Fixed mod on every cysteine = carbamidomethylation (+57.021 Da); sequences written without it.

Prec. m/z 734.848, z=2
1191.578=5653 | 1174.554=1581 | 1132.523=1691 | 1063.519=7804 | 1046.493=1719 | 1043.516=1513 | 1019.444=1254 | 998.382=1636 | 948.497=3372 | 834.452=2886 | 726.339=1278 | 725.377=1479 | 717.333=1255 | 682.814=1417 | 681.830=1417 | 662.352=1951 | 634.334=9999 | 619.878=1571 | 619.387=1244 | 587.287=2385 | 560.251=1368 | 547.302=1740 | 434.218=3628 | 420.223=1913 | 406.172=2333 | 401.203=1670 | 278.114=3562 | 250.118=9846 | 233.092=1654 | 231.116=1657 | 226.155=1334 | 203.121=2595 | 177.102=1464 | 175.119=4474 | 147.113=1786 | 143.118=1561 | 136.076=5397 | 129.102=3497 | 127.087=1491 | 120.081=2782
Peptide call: NYQDNTVSLCVR
ID confidence: 0.99
Modifications: only the fixed ones
Chemical formula: C60H97N19O22S
Calculated mass: 1467.6776 Da
Share of listed intensity explained: 62%
Fragment assignments: 136.076 (immonium Y) | 175.119 (y1) | 250.118 (a2) | 278.114 (b2) | 406.172 (b3) | 434.218 (y3) | 547.302 (y4) | 587.287 (y10-H2O 2+) | 634.334 (y5) | 726.339 (precursor-NH3 2+) | 834.452 (y7) | 948.497 (y8) | 1046.493 (y9-NH3) | 1063.519 (y9) | 1174.554 (y10-NH3) | 1191.578 (y10)

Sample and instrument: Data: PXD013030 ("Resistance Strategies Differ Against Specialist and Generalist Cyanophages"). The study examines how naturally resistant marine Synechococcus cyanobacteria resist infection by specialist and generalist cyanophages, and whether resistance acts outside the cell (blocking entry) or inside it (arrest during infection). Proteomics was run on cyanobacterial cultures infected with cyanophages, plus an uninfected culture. Sample conditions: organism: Synechococcus; treatment: cyanophage infection. Digest: trypsin. The instrument was Q Exactive, and the fragmentation method was HCD.